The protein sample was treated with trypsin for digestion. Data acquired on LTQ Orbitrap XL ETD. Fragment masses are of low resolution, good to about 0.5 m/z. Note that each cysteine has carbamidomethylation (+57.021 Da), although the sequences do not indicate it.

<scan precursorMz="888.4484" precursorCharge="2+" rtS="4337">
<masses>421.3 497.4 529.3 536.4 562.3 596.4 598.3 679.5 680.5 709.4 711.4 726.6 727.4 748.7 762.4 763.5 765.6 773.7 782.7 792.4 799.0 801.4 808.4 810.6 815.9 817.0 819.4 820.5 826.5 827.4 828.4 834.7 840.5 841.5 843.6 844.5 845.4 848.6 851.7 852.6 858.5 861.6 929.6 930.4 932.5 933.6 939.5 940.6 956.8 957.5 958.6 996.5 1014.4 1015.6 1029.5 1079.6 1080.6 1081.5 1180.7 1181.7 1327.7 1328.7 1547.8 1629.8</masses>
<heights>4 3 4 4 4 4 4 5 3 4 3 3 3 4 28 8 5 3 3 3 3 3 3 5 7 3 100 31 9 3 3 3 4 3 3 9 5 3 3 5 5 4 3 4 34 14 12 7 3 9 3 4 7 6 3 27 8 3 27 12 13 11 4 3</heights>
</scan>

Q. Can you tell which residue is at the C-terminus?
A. Lysine (K)

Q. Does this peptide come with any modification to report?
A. No, none.

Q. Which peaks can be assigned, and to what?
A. 536.4: y4, 762.4: y6, 819.4: y7, 932.5: y8, 1079.6: y9, 1180.7: y10, 1327.7: y11, 1547.8: y13, 596.4: b5, 844.5: b7, 957.5: b8, 1014.4: b9, 1629.8: b14, 801.4: y7-H2O, 826.5: b7-H2O, 939.5: b8-H2O, 996.5: b9-H2O, 421.3: a4, 763.5: y6 13C, 820.5: y7 13C, 827.4: b7-H2O 13C, 845.4: b7 13C, 933.6: y8 13C, 940.6: b8-H2O 13C, 958.6: b8 13C, 1015.6: b9 13C, 1080.6: y9 13C, 1181.7: y10 13C, 1328.7: y11 13C

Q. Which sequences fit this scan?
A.
- VEGYFTFLGPEFLEK - 0.99

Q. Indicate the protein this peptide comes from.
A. Letm1 RBD domain-containing protein (TCDM_04206, V5DIA8), residues 292 to 306.

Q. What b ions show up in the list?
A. b5, b7, b8, b9 and b14.

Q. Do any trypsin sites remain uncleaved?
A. No missed cleavages.

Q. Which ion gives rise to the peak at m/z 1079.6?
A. The m/z 1079.6 peak is y9, meaning the last 9 residues (FLGPEFLEK), charge 1+.